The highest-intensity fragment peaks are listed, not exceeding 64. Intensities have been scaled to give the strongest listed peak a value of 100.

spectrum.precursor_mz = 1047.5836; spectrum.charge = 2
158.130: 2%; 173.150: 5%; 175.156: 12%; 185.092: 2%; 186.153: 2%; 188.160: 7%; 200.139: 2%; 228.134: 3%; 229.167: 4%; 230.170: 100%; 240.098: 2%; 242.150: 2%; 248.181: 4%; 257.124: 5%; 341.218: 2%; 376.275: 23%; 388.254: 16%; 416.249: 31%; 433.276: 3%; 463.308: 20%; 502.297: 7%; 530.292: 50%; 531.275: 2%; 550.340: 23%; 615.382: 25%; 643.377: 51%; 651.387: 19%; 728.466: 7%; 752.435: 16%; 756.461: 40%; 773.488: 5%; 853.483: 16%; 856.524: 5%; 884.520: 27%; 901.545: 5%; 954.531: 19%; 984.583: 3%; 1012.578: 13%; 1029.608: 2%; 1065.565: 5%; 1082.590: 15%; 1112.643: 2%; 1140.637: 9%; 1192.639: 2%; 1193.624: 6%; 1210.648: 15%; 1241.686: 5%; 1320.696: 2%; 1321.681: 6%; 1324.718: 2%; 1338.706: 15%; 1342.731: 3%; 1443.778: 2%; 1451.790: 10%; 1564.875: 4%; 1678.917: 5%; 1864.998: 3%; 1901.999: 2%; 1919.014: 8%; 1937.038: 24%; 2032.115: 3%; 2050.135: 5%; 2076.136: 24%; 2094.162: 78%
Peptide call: [TMT6plex]-WNLLQQQTTTTSSK[TMT6plex] [near certain]
Calculated monoisotopic mass: 2093.1523 Da
Share of listed intensity explained: 85%
Backbone bonds with an ion: 13 of 13
Precursor neutral mass: 2093.153 Da
What each peak is: 376.275 is y1, 463.308 is y2, 550.340 is y3, 651.387 is y4, 752.435 is y5, 853.483 is y6, 954.531 is y7, 1082.590 is y8, 1210.648 is y9, 1338.706 is y10, 1451.790 is y11, 1564.875 is y12, 1678.917 is y13, 416.249 is b1, 530.292 is b2, 643.377 is b3, 756.461 is b4, 884.520 is b5, 1012.578 is b6, 1140.637 is b7, 1241.686 is b8, 1342.731 is b9, 1443.778 is b10, 1065.565 is y8-NH3, 1192.639 is y9-H2O, 1193.624 is y9-NH3, 1320.696 is y10-H2O, 1321.681 is y10-NH3, 1324.718 is b9-H2O, 388.254 is a1, 502.297 is a2, 615.382 is a3, 728.466 is a4, 856.524 is a5, 984.583 is a6, 1112.643 is a7, 2094.162 is p, 200.139 is int(NL-CO), 228.134 is int(NL), 242.150 is int(LQ), 257.124 is int(QQ), 341.218 is int(NLL), 230.170 is cleaved tag

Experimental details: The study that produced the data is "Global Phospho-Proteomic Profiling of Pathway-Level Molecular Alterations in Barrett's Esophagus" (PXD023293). Taxonomy: Homo sapiens. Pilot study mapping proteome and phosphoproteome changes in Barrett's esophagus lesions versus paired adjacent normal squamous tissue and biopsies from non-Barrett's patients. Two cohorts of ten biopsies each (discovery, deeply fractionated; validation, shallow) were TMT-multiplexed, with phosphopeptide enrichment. Recorded for this sample: material: esophageal biopsy; multiplexed: Barrett's esophagus, paired adjacent normal and non-Barrett's control biopsies. Proteins were subjected to digestion with trypsin. The mass spectrometer was Q Exactive HF-X. The software merged each recognised isotope cluster into one peak at charge 1.